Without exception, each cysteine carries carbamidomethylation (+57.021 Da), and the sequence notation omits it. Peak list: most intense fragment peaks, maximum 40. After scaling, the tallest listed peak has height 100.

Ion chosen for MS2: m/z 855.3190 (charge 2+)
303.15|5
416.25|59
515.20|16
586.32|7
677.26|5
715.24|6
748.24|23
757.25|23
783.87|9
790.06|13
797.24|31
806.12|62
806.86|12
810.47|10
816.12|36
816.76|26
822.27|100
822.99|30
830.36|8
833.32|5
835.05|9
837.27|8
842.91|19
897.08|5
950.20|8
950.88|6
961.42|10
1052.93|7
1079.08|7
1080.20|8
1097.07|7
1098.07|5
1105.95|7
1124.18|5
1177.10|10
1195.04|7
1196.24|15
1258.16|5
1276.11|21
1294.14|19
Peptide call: EES(+79.97)GSS(+79.97)EEEAVLQR
Probability: 50%
Runners-up: EESGS(+79.97)S(+79.97)EEEAVLQR (25%); EES(+79.97)GS(+79.97)SEEEAVLQR (15%)
The fragments leave the site open.
Protein: HIRA-interacting protein 3 (Hirip3, Q8BLH7) | Protein's organism: Mus musculus | Measured neutral mass: 1708.623 Da
What each peak is (top candidate):
m/z 303.15: y2
m/z 416.25: y3
m/z 515.20: y4
m/z 586.32: y5
m/z 715.24: y6
m/z 1124.18: b9
m/z 1195.04: b10
m/z 1294.14: b11
m/z 677.26: y12-H3PO4²⁺
m/z 897.08: b8-H3PO4
m/z 1097.07: b10-H3PO4
m/z 1177.10: b10-H2O
m/z 1196.24: b11-H3PO4
m/z 1276.11: b11-H2O
m/z 806.12: precursor-H3PO4²⁺
m/z 1098.07: b10-H3PO4 13C

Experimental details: The origin of the sample is Mus musculus. Experimental condition: run type: fraction series; material: testis; extract: phosphopeptides, SCX-IMAC enrichment; fraction: 2. Enzyme: trypsin. Peptides were fragmented with CID and the spectra were recorded on LTQ Orbitrap. MS2 resolution: low (0.5 m/z tolerance).